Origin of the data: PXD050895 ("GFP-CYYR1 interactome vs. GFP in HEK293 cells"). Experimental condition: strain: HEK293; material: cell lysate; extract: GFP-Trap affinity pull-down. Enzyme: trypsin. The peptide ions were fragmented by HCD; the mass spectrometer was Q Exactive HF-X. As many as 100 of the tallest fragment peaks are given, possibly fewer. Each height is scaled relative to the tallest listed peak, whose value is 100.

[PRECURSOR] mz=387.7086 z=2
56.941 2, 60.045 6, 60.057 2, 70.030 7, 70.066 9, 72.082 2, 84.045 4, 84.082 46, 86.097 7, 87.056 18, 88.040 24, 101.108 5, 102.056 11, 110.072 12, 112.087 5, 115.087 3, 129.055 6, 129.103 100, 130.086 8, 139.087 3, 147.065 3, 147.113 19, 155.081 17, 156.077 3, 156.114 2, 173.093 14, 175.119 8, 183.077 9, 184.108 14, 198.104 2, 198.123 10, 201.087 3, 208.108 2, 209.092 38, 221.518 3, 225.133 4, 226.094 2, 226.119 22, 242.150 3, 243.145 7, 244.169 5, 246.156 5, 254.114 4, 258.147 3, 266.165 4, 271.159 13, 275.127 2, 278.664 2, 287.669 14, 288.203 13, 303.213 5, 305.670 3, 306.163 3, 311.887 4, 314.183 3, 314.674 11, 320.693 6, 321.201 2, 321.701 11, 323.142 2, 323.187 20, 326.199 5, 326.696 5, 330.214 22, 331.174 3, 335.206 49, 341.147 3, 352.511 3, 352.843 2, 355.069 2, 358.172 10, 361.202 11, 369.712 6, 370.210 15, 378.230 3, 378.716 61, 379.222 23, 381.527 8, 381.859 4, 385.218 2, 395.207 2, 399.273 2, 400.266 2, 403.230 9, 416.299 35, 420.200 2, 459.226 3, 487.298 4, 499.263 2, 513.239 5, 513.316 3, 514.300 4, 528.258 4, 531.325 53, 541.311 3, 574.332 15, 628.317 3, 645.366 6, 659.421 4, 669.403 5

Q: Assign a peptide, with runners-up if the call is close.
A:
1) EASSRPK: confident

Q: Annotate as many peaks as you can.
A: 147.113 y1+, 244.169 y2+, 400.266 y3+, 487.298 y4+, 574.332 y5+, 287.669 y5++, 645.366 y6+, 323.187 y6++, 201.087 b2+, 129.103 y1-H2O+, 130.086 y1-NH3+, 278.664 y5-H2O++, 314.183 y6-H2O++, 314.674 y6-NH3++, 183.077 b2-H2O+, 513.239 b5-H2O+, 102.056 a1+, 173.093 a2+, 60.045 imm(S), 70.066 imm(P), 84.045 imm(E-H2O), 84.082 imm(K-NH3), 101.108 imm(K), 112.087 imm(R-NH3)

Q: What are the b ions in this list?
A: b2.

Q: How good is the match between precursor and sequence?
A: Against the calculated m/z of 387.7089, the error is -0.7 ppm.

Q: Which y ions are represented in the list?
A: y1, y2, y3, y4, y5 and y6.